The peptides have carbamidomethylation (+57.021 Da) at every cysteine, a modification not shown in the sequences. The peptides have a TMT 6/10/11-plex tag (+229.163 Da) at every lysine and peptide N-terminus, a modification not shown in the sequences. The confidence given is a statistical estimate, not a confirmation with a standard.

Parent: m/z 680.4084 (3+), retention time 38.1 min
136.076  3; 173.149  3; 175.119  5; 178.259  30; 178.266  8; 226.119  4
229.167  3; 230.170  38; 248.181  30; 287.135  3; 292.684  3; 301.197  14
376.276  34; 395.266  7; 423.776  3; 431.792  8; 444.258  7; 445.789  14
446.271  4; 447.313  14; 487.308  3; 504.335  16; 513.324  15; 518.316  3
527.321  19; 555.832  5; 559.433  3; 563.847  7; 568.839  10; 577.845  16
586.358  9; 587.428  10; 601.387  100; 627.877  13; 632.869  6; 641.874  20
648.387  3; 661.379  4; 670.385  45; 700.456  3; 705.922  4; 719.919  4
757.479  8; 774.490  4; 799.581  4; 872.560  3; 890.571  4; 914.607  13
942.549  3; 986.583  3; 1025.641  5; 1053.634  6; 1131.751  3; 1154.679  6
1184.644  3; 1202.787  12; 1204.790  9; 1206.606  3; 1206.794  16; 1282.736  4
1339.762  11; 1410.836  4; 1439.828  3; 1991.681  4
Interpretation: KTTTYTQGVPQK
Estimated confidence: almost certain, 99%
Modifications: only the fixed ones
Formula: C83[13C]12H158N19[15N]3O26
Mass error: +0.1 ppm
Matched intensity: 63%
Bond coverage: 10 of 11
Identified fragments:
y1 376.276
y2 504.335
y3 601.387
y3²⁺ 301.197
y4 700.456
y5 757.479
y7 986.583
b1 587.428
b3²⁺ 395.266
b4 890.571
b4²⁺ 445.789
b5 1053.634
b5²⁺ 527.321
b6 1154.679
b6²⁺ 577.845
b7 1282.736
b7²⁺ 641.874
b8 1339.762
b8²⁺ 670.385
b9²⁺ 719.919
y2-NH3 487.308
y3-NH3²⁺ 292.684
b4-H2O 872.560
b5-H2O²⁺ 518.316
b6-H2O²⁺ 568.839
b7-H2O²⁺ 632.869
b8-H2O²⁺ 661.379
a1 559.433
a5 1025.641
internal PQ 226.119
internal TQG 287.135
imm(Y) 136.076
intact tag 230.170

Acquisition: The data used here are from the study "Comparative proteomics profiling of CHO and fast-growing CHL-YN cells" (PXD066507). Source species: Cricetulus griseus. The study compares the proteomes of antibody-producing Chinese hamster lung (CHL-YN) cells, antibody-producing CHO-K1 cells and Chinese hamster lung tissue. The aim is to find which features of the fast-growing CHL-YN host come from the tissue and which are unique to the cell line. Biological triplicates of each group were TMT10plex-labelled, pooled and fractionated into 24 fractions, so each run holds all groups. Sample details: tmt channels: CHO-K1-IgG cells, CHL-YN-IgG cells, lung tissue (triplicates); fraction: 24. The protease here was trypsin. Peptides were fragmented with HCD and the spectra were recorded on Orbitrap Fusion Lumos.